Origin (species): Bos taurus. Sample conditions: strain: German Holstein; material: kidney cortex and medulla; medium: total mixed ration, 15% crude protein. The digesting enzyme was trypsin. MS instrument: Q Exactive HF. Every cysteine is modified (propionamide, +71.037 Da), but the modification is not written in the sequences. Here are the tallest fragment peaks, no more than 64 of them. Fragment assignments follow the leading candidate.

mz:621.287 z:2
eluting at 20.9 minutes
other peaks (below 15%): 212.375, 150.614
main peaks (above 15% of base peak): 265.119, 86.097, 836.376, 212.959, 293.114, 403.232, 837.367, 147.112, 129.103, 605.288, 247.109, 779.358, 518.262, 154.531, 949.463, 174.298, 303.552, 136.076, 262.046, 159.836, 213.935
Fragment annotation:
147.112 → y1
403.232 → y4
518.262 → y5
605.288 → y6
779.358 → y8
836.376 → y9
949.463 → y10
293.114 → b2
129.103 → y1-H2O
265.119 → a2
86.097 → L/I immonium
136.076 → Y immonium
Interpretation: EYLGSSSDGQAK 99%
Modified residues: none
Molecular formula: C51H80N14O22
Theoretical neutral mass: 1240.5572 Da
Intensity explained: 67%
Bonds covered: 7 of 11
Protein: Carboxylic ester hydrolase (CES3, F1MI11)
Protein positions: 396-407
Taxon: Bos taurus